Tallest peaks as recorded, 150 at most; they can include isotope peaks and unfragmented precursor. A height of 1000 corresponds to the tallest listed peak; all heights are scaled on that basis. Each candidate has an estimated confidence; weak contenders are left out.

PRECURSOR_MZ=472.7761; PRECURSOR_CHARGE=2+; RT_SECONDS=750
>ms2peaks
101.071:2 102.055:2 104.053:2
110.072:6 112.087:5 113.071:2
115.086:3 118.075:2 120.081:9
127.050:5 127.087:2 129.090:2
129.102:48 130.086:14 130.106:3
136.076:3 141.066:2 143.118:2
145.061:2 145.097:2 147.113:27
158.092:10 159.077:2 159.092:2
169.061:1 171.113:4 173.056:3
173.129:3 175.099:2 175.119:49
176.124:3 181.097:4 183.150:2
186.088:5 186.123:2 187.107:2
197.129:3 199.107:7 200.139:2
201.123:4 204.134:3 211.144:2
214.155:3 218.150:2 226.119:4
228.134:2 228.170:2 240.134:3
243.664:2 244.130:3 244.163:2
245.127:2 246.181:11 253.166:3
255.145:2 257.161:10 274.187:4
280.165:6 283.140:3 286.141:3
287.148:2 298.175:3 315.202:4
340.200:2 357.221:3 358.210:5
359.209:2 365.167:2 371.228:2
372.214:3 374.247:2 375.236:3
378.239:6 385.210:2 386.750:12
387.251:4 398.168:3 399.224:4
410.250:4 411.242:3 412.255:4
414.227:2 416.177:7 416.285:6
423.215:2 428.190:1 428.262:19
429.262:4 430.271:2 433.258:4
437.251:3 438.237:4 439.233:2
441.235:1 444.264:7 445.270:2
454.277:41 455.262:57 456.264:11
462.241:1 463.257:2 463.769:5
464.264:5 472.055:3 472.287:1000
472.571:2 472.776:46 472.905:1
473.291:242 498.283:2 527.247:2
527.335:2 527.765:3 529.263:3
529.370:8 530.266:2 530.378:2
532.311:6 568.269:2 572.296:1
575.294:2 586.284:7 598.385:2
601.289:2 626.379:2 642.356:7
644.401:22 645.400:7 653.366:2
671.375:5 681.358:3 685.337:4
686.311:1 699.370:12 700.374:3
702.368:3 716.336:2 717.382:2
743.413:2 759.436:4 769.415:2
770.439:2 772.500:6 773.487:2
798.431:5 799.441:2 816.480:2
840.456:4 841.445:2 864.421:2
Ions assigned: [(147.113, "y(1)"), (246.181, "y(2)"), (416.285, "y(4)"), (529.370, "y(5)"), (644.401, "y(6)"), (772.500, "y(7)"), (386.750, "y(7)(2+)"), (444.264, "y(8)(2+)"), (173.056, "b(2)"), (416.177, "b(4)"), (529.263, "b(5)"), (586.284, "b(6)"), (699.370, "b(7)"), (798.431, "b(8)"), (129.102, "y(1)-18"), (130.086, "y(1)-17"), (228.170, "y(2)-18"), (626.379, "y(6)-18"), (378.239, "y(7)-17(2+)"), (283.140, "b(3)-18"), (398.168, "b(4)-18"), (568.269, "b(6)-18"), (681.358, "b(7)-18"), (145.061, "a(2)"), (671.375, "a(7)"), (770.439, "a(8)"), (463.769, "precursor-18(2+)"), (464.264, "precursor-17(2+)"), (472.776, "precursor(2+)"), (286.141, "internal DLG"), (399.224, "internal DLGI"), (130.106, "y(1)-18 M+1"), (387.251, "y(7)(2+) M+1"), (530.266, "b(5) M+1"), (530.378, "y(5) M+1"), (645.400, "y(6) M+1"), (700.374, "b(7) M+1"), (799.441, "b(8) M+1")]
What it could be:
  GDKDLGIVK, 99%
Formula: C41H73N11O14
Calculated mass: 943.5338 Da
Mass error: +4.0 ppm
Intensity explained: 15%
Backbone bonds with an ion: 8 of 8
Measured neutral mass: 943.538 Da
Stretches of unproven order: none

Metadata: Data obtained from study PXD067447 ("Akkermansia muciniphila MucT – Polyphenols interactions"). The sample originates from Akkermansia muciniphila ATCC BAA-835. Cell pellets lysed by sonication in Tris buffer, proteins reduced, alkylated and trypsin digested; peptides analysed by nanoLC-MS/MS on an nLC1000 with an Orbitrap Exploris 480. Experimental condition: strain: MucT (ATCC BAA-835); material: cells; medium: basal medium; treatment: vehicle control; time: 21 h. Enzyme used for proteolysis: trypsin. Mass spectrometer: Orbitrap Exploris 480. Fragmentation method: HCD.